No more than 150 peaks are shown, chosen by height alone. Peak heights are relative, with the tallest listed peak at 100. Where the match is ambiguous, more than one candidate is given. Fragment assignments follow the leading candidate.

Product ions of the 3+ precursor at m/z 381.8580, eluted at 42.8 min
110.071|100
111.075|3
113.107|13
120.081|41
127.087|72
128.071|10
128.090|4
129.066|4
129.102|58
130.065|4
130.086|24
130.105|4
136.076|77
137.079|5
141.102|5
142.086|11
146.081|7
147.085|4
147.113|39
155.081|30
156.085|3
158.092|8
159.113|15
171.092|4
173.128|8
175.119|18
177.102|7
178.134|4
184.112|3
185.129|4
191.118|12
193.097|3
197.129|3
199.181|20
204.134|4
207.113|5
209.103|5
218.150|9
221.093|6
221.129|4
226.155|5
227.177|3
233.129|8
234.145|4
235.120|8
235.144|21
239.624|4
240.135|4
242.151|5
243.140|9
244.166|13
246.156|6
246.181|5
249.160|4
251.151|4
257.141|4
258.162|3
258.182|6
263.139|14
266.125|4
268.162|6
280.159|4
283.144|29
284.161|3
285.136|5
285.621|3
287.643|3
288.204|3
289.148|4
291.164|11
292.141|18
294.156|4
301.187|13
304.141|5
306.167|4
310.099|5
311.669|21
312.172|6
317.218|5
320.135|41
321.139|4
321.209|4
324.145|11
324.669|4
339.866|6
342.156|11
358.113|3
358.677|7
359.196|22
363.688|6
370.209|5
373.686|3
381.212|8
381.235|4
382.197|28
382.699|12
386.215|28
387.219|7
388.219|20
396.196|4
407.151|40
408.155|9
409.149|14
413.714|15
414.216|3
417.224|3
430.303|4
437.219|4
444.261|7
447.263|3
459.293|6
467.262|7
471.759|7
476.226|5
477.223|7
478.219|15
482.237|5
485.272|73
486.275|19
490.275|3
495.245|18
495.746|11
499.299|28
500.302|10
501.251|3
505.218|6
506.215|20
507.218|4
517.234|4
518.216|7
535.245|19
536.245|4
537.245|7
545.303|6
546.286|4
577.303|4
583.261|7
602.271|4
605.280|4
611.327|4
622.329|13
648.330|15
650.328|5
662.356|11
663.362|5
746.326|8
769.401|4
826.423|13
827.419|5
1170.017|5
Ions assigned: 110.071 is H immonium | 111.075 is H immonium iso1 | 120.081 is F immonium | 127.087 is a(2)+ | 128.090 is a(2)+ iso1 | 129.102 is y(1)-H2O+ | 130.086 is y(1)-NH3+ | 130.105 is y(1)-H2O+ iso1 | 136.076 is Y immonium | 137.079 is Y immonium iso1 | 147.113 is y(1)+ | 155.081 is b(2)+ | 156.085 is b(2)+ iso1 | 193.097 is internal YG-CO | 221.093 is internal YG | 226.155 is y(2)-H2O+ | 235.120 is internal HP | 243.140 is y(5)++ | 244.166 is y(2)+ | 257.141 is internal FH-CO | 284.161 is y(3)-NH3+ | 285.136 is internal FH | 301.187 is y(3)+ | 311.669 is y(6)++ | 312.172 is y(6)++ iso1 | 342.156 is internal GFH | 370.209 is y(4)-H2O+ | 388.219 is y(4)+ | 413.714 is y(8)++ | 414.216 is y(8)++ iso1 | 467.262 is y(5)-H2O+ | 485.272 is y(5)+ | 486.275 is y(5)+ iso1 | 495.245 is y(9)++ | 495.746 is y(9)++ iso1 | 505.218 is internal YGFH | 602.271 is internal PYGFH | 622.329 is y(6)+ | 769.401 is y(7)+ | 826.423 is y(8)+ | 827.419 is y(8)+ iso1
Best candidate: GPYGFHPSGPK 0.99
Modified residues: none
Elemental formula: C54H74N14O14
Mass error: +1.1 ppm
Intensity explained: 46%
Order not fixed by the main ion series: G1-P2

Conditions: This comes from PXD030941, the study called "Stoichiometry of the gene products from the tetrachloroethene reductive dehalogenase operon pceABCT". Species sampled: Dehalobacter restrictus. The protein sample was treated with trypsin for digestion. Which instrument and fragmentation? Orbitrap Exploris 480 and HCD.